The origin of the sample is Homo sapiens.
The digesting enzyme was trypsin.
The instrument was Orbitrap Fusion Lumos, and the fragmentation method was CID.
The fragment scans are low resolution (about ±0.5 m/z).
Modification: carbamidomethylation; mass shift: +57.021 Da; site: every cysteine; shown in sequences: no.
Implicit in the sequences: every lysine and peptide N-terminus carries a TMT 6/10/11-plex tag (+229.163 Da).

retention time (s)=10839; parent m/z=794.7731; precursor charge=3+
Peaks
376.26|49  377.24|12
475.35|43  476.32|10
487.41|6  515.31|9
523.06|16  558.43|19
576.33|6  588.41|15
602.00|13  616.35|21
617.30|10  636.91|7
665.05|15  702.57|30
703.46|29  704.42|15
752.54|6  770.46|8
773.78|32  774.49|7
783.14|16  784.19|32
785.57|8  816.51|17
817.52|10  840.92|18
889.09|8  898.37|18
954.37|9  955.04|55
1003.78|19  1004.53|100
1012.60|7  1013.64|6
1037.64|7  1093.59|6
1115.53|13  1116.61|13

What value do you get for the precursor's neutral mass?
Neutral mass = 3 × (m/z − 1.00728) = 2381.297 Da.

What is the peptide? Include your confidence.
  GDITPLM[+15.9949]AASSGGYLDIVK | high, 99%

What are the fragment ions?
376.26: y1; 475.35: y2; 588.41: y3; 703.46: y4; 816.51: y5; 1093.59: y8; 515.31: b3; 616.35: b4; 1115.53: b9; 558.43: b9++; 602.00: b10++; 702.57: b13++; 784.19: b14++; 840.92: b15++; 898.37: b16++; 954.37: b17++; 665.05: b12-H2O++; 889.09: b16-H2O++; 377.24: y1 13C; 476.32: y2 13C; 617.30: b4 13C; 704.42: y4 13C; 817.52: y5 13C

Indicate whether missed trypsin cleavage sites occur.
No missed cleavages.

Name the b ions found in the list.
b3, b4, b9, b10, b13, b14, b15, b16 and b17.

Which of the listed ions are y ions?
y1, y2, y3, y4, y5 and y8.